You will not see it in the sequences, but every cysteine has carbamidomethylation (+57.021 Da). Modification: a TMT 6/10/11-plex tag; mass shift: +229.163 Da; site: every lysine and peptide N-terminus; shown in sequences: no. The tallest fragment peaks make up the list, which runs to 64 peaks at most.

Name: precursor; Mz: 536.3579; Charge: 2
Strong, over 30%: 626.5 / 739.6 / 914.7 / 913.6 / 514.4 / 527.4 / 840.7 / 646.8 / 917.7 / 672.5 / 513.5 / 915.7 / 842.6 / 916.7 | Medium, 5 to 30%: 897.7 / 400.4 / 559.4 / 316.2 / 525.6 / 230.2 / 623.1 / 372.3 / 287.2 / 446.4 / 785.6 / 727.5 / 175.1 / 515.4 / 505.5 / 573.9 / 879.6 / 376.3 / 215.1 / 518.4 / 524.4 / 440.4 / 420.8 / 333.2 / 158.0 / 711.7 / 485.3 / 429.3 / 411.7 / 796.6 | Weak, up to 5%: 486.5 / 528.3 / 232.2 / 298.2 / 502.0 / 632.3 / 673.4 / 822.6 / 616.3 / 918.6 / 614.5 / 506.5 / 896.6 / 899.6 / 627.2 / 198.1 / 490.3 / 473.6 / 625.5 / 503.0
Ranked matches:
  GILLITGR (high, 99%)
Modified residues: only the fixed ones | Elemental formula: C46[13C]4H91N12[15N]O12 | Precursor error: -0.2 ppm | Backbone bonds with an ion: 7 of 7 | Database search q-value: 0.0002 | Protein match: Glycogen debranching enzyme (AGL, P35573) | Residues: 1109-1116 | Precursor neutral mass: 1070.701 Da
What each peak is: 175.1 y1, 232.2 y2, 333.2 y3, 446.4 y4, 559.4 y5, 672.5 y6, 785.6 y7, 287.2 b1, 400.4 b2, 513.5 b3, 626.5 b4, 739.6 b5, 840.7 b6, 897.7 b7, 316.2 y3-NH3, 429.3 y4-NH3, 822.6 b6-H2O, 879.6 b7-H2O, 372.3 a2, 711.7 a5, 527.4 precursor-H2O^2, 673.4 y6 iso1

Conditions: organism=Homo sapiens. Conditions of this sample: run type: fraction series; strain: Jurkat; material: cells; health: T-cell acute lymphoblastic leukemia cell line; time: 4 hours; tmt channels: vehicle (DMSO) x3, ALV1 1 µM, ALV2 1 µM; fraction: 18. Proteins were cut into peptides with trypsin. The measurements used Orbitrap Fusion Lumos as the mass spectrometer and CID for fragmentation. MS2 resolution: low (0.5 m/z tolerance).